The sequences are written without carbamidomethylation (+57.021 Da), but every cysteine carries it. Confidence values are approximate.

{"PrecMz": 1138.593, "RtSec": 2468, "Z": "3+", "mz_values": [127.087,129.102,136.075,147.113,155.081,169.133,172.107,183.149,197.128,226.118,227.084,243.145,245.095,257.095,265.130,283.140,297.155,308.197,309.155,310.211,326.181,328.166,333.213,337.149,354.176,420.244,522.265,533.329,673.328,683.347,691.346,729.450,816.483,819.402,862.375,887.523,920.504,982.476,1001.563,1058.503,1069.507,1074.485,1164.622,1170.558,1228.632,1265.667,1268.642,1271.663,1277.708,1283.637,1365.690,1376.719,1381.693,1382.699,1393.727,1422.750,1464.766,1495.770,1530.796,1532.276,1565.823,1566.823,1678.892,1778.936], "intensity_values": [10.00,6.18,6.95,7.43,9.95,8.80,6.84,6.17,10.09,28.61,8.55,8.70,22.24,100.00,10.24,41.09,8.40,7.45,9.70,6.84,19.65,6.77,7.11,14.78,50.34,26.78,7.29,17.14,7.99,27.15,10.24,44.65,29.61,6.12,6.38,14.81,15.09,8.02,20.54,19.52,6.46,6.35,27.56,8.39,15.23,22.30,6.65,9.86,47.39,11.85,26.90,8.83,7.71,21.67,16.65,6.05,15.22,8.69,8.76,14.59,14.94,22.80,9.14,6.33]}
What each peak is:
ion	m/z
b4	354.176
y7	729.450
b3	283.140
y8	816.483
internal PQ	226.118
y11	1164.622
y4	420.244
y15 M+1	1566.823
y12	1265.667
b28-H2O^2	1382.699
y10	1001.563
a4	326.181
y5	533.329
y13	1393.727
y14	1464.766
y15	1565.823
y9	887.523
b4-NH3	337.149
b31-H2O^2	1532.276
b3-H2O	265.130
internal PV	197.128
a2	127.087
b2	155.081
y16	1678.892
y13-NH3	1376.719
internal PV-CO	169.133
y30^2	1530.796
internal PQA	297.155
y1	147.113
b6	522.265
y3	333.213
immonium Y	136.075
internal PVI	310.211
y1-H2O	129.102
Match: GPQAPAGYANVATHSTLVLTAQTYNASPVISSVK, confident, 99%
Theoretical neutral mass: 3412.7627 Da | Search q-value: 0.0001 | From protein: Msx2-interacting protein (SPEN, Q96T58) | Residues: 2870-2903 | Order not fixed by the main ion series: G1-P2, P5-A6, G7-V18, P28-V29, S32-V33

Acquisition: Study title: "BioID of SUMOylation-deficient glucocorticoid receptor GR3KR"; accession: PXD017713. The sample was obtained from Homo sapiens. Experimental condition: strain: Flp-In 293 T-REx; material: cells; genotype: BirA*-GR3KR SUMOylation-deficient glucocorticoid receptor (K277,293,703R), tetracycline-inducible; treatment: dexamethasone; time: 6 h; extract: Strep-Tactin biotin pull-down. Proteolytic enzyme: trypsin. Instrument: LTQ Orbitrap Elite, HCD.